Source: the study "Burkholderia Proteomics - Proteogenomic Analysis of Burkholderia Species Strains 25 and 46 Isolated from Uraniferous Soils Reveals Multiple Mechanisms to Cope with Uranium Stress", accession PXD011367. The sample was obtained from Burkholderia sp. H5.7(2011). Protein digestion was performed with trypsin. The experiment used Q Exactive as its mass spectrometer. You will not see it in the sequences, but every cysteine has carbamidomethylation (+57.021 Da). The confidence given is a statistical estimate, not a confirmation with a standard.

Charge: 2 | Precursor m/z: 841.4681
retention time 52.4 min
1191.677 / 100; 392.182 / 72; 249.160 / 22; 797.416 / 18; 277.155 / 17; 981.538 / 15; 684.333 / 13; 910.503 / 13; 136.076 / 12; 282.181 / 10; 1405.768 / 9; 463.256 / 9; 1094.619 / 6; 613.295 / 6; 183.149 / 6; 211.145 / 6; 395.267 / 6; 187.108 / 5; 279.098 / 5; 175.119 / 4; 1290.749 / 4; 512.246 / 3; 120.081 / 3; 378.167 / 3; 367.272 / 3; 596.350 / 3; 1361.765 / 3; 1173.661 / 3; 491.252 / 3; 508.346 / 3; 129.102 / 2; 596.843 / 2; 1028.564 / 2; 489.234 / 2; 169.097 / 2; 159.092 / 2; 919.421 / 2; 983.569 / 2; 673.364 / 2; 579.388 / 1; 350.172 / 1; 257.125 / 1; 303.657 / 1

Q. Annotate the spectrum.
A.
175.119,y1
512.246,y4
613.295,y5
684.333,y6
797.416,y7
910.503,y8
981.538,y9
1094.619,y10
1191.677,y11
1290.749,y12
1405.768,y13
277.155,b2
392.182,b3
491.252,b4
1173.661,y11-H2O
249.160,a2
463.256,a4
183.149,internal PL-CO
211.145,internal PL
279.098,internal YD
282.181,internal PLA
378.167,internal YDV
395.267,internal PLAI
508.346,internal PLAIL
579.388,internal PLAILA
136.076,immonium Y

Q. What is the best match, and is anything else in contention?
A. IYDVPLAILATSSYR (high, 99%)

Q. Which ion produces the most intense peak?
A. Peak m/z 1191.677 -> y11: the last 11 residues (PLAILATSSYR), charge 1+.